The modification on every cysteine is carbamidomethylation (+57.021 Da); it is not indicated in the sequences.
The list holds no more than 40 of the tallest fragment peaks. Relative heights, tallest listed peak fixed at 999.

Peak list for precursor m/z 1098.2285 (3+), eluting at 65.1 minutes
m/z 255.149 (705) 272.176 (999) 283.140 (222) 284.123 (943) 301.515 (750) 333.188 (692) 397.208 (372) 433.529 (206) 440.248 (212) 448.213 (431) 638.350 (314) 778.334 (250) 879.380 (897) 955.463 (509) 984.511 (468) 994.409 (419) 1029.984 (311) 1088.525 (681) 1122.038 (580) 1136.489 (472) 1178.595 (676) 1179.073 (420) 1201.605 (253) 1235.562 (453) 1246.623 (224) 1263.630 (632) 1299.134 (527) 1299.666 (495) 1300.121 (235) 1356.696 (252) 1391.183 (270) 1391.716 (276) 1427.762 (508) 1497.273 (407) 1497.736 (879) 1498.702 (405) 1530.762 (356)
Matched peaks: 333.188 (y3), 448.213 (y4), 778.334 (y8), 879.380 (y9), 994.409 (y10), 1136.489 (y12), 1235.562 (y13), 1122.038 (y22++), 1178.595 (y23++), 1263.630 (y25++), 1299.134 (y26++), 1391.183 (y28++), 1497.273 (y30++), 1356.696 (b27-H2O++), 272.176 (a2), 284.123 (int(PDA)), 397.208 (int(LPDA))
Assignment: WLPDALAGLIGQERPVQNVVAADTGSADDSAR
Certainty: 90%
Mods: none | Chemical formula: C141H226N42O49 | Monoisotopic mass: 3291.6484 Da | Explained intensity: 52% | Backbone bonds with an ion: 13 of 31 | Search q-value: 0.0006 | Order not shown by the fragments: W1-L2, P3-D4, A5-L6, G8-L9, G11-V19, G25-D28, S30-R32

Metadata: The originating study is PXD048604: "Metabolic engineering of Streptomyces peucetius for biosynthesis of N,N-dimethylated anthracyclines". The sample derives from Streptomyces peucetius subsp. caesius. The industrial Streptomyces peucetius strain G001 was engineered with aclarubicin and rhodomycin pathway genes and a dnrS deletion to produce N,N-dimethylated anthracyclines. Label-free quantitative proteomics of the engineered strain MAG304, grown in E1 medium and harvested after 2, 3 or 4 days, was used to check whether the P450 DoxA is abundant enough. Proteins were subjected to digestion with trypsin. Instrument = Q Exactive HF; fragmentation = HCD.